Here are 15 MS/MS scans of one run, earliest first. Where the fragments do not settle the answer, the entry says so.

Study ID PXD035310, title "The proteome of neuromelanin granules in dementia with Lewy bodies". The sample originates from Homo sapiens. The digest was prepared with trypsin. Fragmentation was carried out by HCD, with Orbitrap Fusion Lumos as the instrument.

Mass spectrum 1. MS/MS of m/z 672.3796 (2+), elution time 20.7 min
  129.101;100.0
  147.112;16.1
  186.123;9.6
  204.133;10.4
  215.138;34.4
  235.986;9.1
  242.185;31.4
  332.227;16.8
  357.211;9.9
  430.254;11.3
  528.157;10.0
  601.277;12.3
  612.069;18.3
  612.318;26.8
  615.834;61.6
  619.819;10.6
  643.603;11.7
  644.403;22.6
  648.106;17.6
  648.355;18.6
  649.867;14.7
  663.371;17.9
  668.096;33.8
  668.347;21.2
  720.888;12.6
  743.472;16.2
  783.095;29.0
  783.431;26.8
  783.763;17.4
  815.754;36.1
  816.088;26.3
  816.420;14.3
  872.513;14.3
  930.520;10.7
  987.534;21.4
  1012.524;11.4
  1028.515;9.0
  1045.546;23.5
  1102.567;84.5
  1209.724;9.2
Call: LKDDEVAQLK[Carbamidomethyl]K
Reliability: 75%
Peak identities: y1 at 147.112, y2 at 332.227, y5 at 644.403, y6 at 743.472, y7 at 872.513, y8 at 987.534, y9 at 1102.567, y10²⁺ at 615.834, b2 at 242.185, b3 at 357.211, b5 at 601.277, b9 at 1012.524, y1-H2O at 129.101, prec-H2O²⁺ at 663.371

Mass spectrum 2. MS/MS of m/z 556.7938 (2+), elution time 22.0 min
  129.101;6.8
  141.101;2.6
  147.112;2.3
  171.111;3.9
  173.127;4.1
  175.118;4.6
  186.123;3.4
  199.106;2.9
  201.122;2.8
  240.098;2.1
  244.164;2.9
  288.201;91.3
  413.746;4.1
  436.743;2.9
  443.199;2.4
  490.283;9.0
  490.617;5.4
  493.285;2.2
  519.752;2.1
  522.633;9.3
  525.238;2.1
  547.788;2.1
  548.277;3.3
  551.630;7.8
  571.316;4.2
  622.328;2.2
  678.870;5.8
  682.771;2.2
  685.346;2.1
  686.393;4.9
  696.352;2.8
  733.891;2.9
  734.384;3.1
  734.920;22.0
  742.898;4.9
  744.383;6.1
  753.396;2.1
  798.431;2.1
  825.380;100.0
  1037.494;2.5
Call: [Carbamidomethyl]-GGDRVPADLR
Reliability: 55%
Could also be: [Carbamidomethyl]-GGDRVPADIR (confidence 10%); GGD[Carbamidomethyl]RVPADLR (confidence 5%)
Peak identities, assuming the first: y1 at 175.118, y2 at 288.201, y5 at 571.316, y7²⁺ at 413.746, b4 at 443.199, b8 at 825.380, b5-NH3 at 525.238, prec-H2O²⁺ at 547.788, prec-NH3²⁺ at 548.277

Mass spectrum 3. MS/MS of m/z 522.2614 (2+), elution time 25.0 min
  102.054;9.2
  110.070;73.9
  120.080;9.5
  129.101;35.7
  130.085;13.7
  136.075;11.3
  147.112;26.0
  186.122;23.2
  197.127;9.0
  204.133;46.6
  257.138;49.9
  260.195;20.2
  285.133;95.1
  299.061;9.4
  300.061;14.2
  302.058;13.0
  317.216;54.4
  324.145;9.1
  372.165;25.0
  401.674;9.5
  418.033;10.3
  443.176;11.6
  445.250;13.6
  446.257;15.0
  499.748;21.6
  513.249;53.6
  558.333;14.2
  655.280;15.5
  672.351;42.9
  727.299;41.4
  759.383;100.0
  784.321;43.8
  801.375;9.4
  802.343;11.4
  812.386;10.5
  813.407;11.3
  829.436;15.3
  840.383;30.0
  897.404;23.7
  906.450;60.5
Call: HFSPEE[Carbamidomethyl]LK
Reliability: 40%
Could also be: HFSPE[Carbamidomethyl]ELK (confidence 35%)
The site of the modification is ambiguous.
Peak identities, assuming the first: y1 at 147.112, y2 at 260.195, y3 at 446.257, y5 at 672.351, y6 at 759.383, y7 at 906.450, b2 at 285.133, b3 at 372.165, b6 at 784.321, b7 at 897.404, y1-H2O at 129.101, y1-NH3 at 130.085, a2 at 257.138, prec-H2O²⁺ at 513.249, immonium E at 102.054, immonium H at 110.070, immonium F at 120.080

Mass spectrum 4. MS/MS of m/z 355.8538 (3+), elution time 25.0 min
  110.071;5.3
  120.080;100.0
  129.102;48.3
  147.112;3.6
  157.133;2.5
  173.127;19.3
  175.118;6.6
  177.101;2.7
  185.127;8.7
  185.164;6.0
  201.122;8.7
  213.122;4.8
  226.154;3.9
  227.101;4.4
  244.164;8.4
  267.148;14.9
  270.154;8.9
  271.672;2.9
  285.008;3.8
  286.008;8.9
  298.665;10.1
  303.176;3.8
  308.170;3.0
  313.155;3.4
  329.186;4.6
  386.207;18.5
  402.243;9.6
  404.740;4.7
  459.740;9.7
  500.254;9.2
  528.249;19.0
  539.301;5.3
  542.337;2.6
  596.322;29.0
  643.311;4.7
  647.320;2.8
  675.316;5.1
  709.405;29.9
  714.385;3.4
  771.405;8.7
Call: FFGGDR[Methyl]GAPK
Reliability: 85%
Modifications: methylation on R6
Protein: Myelin basic protein (MBP, P02686)
Taxon: Homo sapiens
Peak identities: y1 at 147.112, y2 at 244.164, y5 at 542.337, y5²⁺ at 271.672, y6²⁺ at 329.186, y7 at 714.385, y8 at 771.405, y8²⁺ at 386.207, y9²⁺ at 459.740, y1-H2O at 129.102, y2-H2O at 226.154, a2 at 267.148, immonium F at 120.080

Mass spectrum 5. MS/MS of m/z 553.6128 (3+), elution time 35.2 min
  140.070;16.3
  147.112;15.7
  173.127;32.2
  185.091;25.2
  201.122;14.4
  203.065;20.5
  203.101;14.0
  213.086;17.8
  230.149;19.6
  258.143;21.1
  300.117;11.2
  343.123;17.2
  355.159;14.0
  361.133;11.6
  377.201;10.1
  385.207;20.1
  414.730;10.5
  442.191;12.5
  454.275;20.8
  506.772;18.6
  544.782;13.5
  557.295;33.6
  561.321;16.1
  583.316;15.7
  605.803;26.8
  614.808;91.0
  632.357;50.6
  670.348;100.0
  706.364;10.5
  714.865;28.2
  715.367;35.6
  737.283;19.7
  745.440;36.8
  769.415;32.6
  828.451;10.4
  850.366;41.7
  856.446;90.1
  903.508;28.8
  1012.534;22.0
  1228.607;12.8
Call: ETSLDTK[Formyl]SVSEGHLK
Reliability: 90%
Modifications: formylation on K7
Protein: Glial fibrillary acidic protein (GFAP, P14136)
Taxon: Homo sapiens
Peak identities: y1 at 147.112, y4 at 454.275, y5 at 583.316, y6 at 670.348, y7 at 769.415, y7²⁺ at 385.207, y8 at 856.446, y9 at 1012.534, y9²⁺ at 506.772, y10²⁺ at 557.295, y11 at 1228.607, y11²⁺ at 614.808, y13²⁺ at 714.865, y11-H2O²⁺ at 605.803, b2-H2O at 213.086, b3-H2O at 300.117, a2 at 203.101, int SL-CO at 173.127, int SL at 201.122, int TK[Formyl]-CO at 230.149, int TK[Formyl] at 258.143, y13²⁺ 13C at 715.367

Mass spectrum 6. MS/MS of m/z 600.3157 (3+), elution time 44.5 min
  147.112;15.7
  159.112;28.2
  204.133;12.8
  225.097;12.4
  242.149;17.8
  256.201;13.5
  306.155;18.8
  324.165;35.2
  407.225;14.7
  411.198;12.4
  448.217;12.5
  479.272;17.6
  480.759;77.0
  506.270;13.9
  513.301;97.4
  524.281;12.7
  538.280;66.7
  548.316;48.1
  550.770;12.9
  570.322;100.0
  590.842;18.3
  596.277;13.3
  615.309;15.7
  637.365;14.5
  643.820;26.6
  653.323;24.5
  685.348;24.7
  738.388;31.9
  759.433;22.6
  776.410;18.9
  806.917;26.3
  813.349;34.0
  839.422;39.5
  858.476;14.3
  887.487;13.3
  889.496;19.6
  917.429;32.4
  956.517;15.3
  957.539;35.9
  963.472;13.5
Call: SVHSLISDFKD[Carbamidomethyl]PPTAK
Reliability: 50%
Could also be: SVHSLISDFKDPPTAK[Carbamidomethyl] (confidence 20%)
The site of the modification is ambiguous.
Peak identities, assuming the first: y1 at 147.112, y5 at 513.301, y6 at 685.348, y7²⁺ at 407.225, y8²⁺ at 480.759, y13²⁺ at 738.388, y14²⁺ at 806.917, y14³⁺ at 538.280, b3 at 324.165, b4 at 411.198, b5 at 524.281, b6 at 637.365, b8 at 839.422, b11²⁺ at 643.820, b3-H2O at 306.155, b5-H2O at 506.270, a2 at 159.112, int HS at 225.097, int FKD[Carbamidomethyl] at 448.217

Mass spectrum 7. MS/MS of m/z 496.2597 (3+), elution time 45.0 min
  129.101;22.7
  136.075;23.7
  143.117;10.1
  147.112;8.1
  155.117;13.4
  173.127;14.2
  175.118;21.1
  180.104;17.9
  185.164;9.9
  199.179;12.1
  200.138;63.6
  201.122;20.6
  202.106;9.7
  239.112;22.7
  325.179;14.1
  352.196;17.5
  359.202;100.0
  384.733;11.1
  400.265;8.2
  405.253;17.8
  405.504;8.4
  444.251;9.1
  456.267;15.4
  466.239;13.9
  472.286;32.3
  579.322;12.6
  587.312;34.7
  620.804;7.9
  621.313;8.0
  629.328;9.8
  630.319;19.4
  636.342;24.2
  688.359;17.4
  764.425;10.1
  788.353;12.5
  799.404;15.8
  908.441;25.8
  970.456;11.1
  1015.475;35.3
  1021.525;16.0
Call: [Carbamidomethyl]-GITHIGYTDLPSR
Reliability: 70%
Peak identities: y1 at 175.118, y3 at 359.202, y3²⁺ at 180.104, y4 at 472.286, y5 at 587.312, y6 at 688.359, y8 at 908.441, y9 at 1021.525, y11²⁺ at 630.319, b4 at 466.239, b5 at 579.322, b6 at 636.342, b7 at 799.404, b9 at 1015.475, y11-H2O²⁺ at 621.313, a2 at 200.138, int TH at 239.112, int ITH at 352.196, immonium Y at 136.075

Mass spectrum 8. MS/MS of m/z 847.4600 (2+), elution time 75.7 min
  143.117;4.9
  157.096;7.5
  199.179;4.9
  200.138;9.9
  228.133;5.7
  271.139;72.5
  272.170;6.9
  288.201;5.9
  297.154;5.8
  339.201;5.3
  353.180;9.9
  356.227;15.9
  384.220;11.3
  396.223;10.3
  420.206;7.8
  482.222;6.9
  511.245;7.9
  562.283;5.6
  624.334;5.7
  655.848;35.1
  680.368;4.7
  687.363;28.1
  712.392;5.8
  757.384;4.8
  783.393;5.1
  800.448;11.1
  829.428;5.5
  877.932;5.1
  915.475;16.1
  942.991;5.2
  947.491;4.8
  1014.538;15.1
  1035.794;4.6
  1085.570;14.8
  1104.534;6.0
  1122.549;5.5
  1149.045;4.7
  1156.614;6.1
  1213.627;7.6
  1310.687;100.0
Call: GVNLPGAAVDLPAVSE[Carbamidomethyl]K
Reliability: 70%
Peak identities: y3 at 420.206, y6 at 687.363, y7 at 800.448, y8 at 915.475, y9 at 1014.538, y10 at 1085.570, y11 at 1156.614, y12 at 1213.627, y13 at 1310.687, y13²⁺ at 655.848, y14²⁺ at 712.392, b2 at 157.096, b3 at 271.139, b4 at 384.220, b8 at 680.368, a4 at 356.227, int NL-CO at 200.138, int NL at 228.133, int PGAA at 297.154, int LPGA at 339.201, int PGAAV at 396.223, int PGAAVD at 511.245

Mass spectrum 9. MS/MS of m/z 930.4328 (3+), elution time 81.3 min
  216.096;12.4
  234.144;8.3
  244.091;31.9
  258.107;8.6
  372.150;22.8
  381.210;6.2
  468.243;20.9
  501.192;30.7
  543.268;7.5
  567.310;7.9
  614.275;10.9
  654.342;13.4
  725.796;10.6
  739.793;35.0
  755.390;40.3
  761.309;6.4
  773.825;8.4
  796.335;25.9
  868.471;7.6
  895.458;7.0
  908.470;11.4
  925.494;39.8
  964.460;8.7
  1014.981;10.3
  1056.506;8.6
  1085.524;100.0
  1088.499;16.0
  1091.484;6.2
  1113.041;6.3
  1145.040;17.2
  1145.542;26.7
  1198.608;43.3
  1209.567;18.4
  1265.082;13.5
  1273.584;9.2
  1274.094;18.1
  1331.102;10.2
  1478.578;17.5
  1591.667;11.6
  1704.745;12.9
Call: [Carbamidomethyl]-ADQELM[Oxidation]TYSHDNIIC[Carbamidomethyl]GITSVSFSK
Reliability: 60%
Could also be: AD[Carbamidomethyl]QELM[Oxidation]TYSHDNIIC[Carbamidomethyl]GITSVSFSK (confidence 15%)
The site of the modification is ambiguous.
Peak identities, assuming the first: y2 at 234.144, y3 at 381.210, y4 at 468.243, y5 at 567.310, y6 at 654.342, y7 at 755.390, y8 at 868.471, y9 at 925.494, y10 at 1085.524, y10²⁺ at 543.268, y11 at 1198.608, y17²⁺ at 964.460, y18²⁺ at 1014.981, y19²⁺ at 1088.499, y20²⁺ at 1145.040, y21²⁺ at 1209.567, y22²⁺ at 1273.584, y23²⁺ at 1331.102, b2 at 244.091, b3 at 372.150, b4 at 501.192, b5 at 614.275, b6 at 761.309, b12 at 1478.578, b12²⁺ at 739.793, b13 at 1591.667, b13²⁺ at 796.335, b14 at 1704.745, y9-NH3 at 908.470, y19-CH4SO²⁺ at 1056.506, y20-CH4SO²⁺ at 1113.041, y22-NH3²⁺ at 1265.082, a2 at 216.096, int QE at 258.107, y20²⁺ 13C at 1145.542, y22²⁺ 13C at 1274.094

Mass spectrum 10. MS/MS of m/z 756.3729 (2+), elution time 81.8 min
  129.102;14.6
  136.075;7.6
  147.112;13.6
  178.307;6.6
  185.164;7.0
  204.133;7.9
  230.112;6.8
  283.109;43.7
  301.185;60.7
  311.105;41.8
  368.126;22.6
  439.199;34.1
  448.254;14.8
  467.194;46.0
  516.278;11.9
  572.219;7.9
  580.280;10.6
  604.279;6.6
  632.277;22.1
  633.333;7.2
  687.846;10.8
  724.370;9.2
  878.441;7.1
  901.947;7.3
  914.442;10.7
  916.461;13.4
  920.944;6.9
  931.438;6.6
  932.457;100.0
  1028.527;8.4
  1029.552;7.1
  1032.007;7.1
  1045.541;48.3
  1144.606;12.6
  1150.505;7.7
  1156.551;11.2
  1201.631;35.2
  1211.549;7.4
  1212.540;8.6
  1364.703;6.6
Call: M[Oxidation]YGVLPW[Oxidation]NAFPGK
Reliability: 50%
Could also be: M[Oxidation]YGVLP[Oxidation]WNAFPGK (confidence 25%)
The site of the modification is ambiguous.
Peak identities, assuming the first: y1 at 147.112, y2 at 204.133, y3 at 301.185, y4 at 448.254, y6 at 633.333, y8 at 932.457, y9 at 1045.541, y10 at 1144.606, y11 at 1201.631, y12 at 1364.703, b2 at 311.105, b3 at 368.126, b4 at 467.194, b5 at 580.280, b10 at 1211.549, y1-H2O at 129.102, b5-CH4SO at 516.278, a2 at 283.109, a4 at 439.199, prec-CH4SO²⁺ at 724.370, int PW[Oxidation]NAF at 632.277, immonium Y at 136.075

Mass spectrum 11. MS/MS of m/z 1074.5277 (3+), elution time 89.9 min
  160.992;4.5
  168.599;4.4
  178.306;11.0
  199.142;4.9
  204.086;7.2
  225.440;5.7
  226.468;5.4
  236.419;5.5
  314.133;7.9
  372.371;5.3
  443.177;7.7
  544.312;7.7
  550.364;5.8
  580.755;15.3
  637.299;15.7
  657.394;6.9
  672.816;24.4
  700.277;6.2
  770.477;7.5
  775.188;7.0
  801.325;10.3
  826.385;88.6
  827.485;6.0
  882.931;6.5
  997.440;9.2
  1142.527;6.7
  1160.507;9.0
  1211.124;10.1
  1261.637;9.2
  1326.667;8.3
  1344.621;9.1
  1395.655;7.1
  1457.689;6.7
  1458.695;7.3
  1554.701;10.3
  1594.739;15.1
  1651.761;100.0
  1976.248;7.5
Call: SPEEGAETPVYLALLPPDAEGPH[Carbamidomethyl]GQFVSEK
Reliability: 20%
Could also be: SPEEGAETPVYLALLPPDAEGPHGQFVSE[Carbamidomethyl]K (confidence 5%); SPEEGAETPVYLALLPPDAE[Carbamidomethyl]GPHGQFVSEK (confidence 5%); SPEEGAETPVYLALLPPD[Carbamidomethyl]AEGPHGQFVSEK (confidence 5%)
The site of the modification is ambiguous.
Peak identities, assuming the first: y14 at 1554.701, y15 at 1651.761, y15²⁺ at 826.385, y16²⁺ at 882.931, y22²⁺ at 1211.124, y23²⁺ at 1261.637, b3 at 314.133, b4 at 443.177, b7 at 700.277, b8 at 801.325, b10 at 997.440, b11 at 1160.507, b13 at 1344.621, b14 at 1457.689, int PVYLA at 544.312, int PVYLAL at 657.394, b14 13C at 1458.695

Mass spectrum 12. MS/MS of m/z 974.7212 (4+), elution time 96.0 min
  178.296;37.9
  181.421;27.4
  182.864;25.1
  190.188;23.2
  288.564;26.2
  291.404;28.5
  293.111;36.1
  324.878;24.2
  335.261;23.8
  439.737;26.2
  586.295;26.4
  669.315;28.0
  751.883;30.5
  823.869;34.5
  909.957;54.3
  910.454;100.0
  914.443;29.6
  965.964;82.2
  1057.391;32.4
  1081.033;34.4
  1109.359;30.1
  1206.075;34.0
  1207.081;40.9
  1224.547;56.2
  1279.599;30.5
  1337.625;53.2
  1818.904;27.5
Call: YEISPDREYALFSYNVEPIYQHSYTGYYVLSK isolated at M+1
Reliability: 60%
Peak identities: y15 at 1818.904, y15²⁺ at 909.957, y18²⁺ at 1081.033, y20²⁺ at 1206.075, y21²⁺ at 1279.599, b2 at 293.111, b10 at 1224.547, b11 at 1337.625, b11²⁺ at 669.315, b16-NH3²⁺ at 965.964, y15²⁺ 13C at 910.454

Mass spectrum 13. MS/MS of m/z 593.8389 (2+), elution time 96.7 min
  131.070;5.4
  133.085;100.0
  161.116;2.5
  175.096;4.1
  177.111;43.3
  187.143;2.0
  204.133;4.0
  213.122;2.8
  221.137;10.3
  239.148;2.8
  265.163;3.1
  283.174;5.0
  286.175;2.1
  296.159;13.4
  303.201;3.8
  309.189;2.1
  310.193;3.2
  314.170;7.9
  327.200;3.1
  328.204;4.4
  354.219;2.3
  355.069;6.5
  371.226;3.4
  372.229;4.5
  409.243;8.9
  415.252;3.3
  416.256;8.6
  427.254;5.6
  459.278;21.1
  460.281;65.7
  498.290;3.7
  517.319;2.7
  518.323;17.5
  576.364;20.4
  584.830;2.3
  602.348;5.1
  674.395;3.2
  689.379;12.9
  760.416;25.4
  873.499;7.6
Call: [Formyl]-IATLASGLEVGK
Reliability: 90%
Modifications: formylation on the N-terminus
Protein: Sodium/potassium-transporting ATPase subunit alpha-3 (ATP1A3, P13637)
Taxon: Homo sapiens
Peak identities: y2 at 204.133, y3 at 303.201, y6 at 602.348, y7 at 689.379, y8 at 760.416, y9 at 873.499, b2 at 213.122, b3 at 314.170, b4 at 427.254, b5 at 498.290, b3-H2O at 296.159, b4-H2O at 409.243, a3 at 286.175, prec-H2O²⁺ at 584.830

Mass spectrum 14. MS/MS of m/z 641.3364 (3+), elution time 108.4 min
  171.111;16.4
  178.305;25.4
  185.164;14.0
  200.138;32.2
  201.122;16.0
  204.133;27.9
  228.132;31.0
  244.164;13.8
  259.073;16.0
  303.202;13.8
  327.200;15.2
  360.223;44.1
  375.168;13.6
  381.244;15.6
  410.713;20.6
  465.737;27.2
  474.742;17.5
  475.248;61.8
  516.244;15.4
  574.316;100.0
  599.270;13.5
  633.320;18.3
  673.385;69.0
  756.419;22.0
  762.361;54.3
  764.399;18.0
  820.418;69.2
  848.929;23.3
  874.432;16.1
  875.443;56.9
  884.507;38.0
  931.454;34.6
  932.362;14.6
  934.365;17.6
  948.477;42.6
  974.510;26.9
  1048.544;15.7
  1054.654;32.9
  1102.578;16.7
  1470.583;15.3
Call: no peptide assigned

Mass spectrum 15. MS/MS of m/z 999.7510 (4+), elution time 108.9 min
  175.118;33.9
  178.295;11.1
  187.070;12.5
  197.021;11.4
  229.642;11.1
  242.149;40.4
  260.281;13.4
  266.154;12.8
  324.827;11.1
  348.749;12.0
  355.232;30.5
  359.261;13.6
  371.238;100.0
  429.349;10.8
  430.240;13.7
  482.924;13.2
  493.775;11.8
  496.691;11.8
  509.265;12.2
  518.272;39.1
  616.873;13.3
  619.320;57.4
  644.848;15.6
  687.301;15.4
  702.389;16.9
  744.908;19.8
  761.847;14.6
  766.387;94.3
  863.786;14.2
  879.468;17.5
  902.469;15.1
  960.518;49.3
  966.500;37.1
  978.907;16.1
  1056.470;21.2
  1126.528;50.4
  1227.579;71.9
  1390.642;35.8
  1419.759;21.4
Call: IQLVTSTPHELSISISNVALADEGEYTC[Carbamidomethyl]SIFTM[Oxidation]PVR isolated at M+1
Reliability: 90%
Modifications: carbamidomethylation on C28 and oxidation on M33
Protein: Cell adhesion molecule 3 (CADM3, Q8N126)
Taxon: Homo sapiens
Peak identities: y1 at 175.118, y3 at 371.238, y4 at 518.272, y5 at 619.320, y6 at 766.387, y7 at 879.468, y8 at 966.500, y9 at 1126.528, y10 at 1227.579, y11 at 1390.642, b2 at 242.149, b3 at 355.232, b18²⁺ at 960.518, y6-CH4SO at 702.389, b12-H2O²⁺ at 644.848, b14-H2O²⁺ at 744.908, b17-NH3²⁺ at 902.469, int AD at 187.070